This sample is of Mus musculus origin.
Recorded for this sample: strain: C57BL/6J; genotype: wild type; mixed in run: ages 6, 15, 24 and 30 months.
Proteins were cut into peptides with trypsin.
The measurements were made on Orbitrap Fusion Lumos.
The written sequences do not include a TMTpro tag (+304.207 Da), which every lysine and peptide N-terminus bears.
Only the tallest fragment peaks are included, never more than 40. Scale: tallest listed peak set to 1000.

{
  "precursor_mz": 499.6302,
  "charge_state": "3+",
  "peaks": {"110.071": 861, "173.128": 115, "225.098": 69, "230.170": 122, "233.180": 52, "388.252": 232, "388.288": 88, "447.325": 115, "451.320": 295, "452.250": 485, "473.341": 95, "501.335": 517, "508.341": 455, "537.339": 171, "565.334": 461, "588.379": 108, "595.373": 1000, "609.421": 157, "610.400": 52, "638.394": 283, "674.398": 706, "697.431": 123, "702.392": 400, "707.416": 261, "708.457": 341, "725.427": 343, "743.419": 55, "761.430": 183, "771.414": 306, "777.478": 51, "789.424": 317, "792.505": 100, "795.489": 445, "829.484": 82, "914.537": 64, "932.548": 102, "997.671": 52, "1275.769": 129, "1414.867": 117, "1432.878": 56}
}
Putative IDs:
  M[Oxidation]IHSLSGK - very high, 99%
PTMs: oxidation on M1
Molecular formula: C53[13C]14H115N13[15N]4O18S
Share of listed intensity explained: 79%
Bond coverage: 7 of 7
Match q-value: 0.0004
Observed mass: 1495.869 Da
Interpreted peaks: 110.071 [imm. H] | 225.098 [int(HS)] | 451.320 [y1] | 452.250 [b1] | 501.335 [b2-CH4SO] | 508.341 [y2] | 537.339 [a2] | 565.334 [b2] | 595.373 [y3] | 638.394 [b3-CH4SO] | 674.398 [a3] | 702.392 [b3] | 708.457 [y4] | 725.427 [b4-CH4SO] | 761.430 [a4] | 771.414 [b4-H2O] | 777.478 [y5-H2O] | 789.424 [b4] | 795.489 [y5] | 914.537 [y6-H2O] | 932.548 [y6]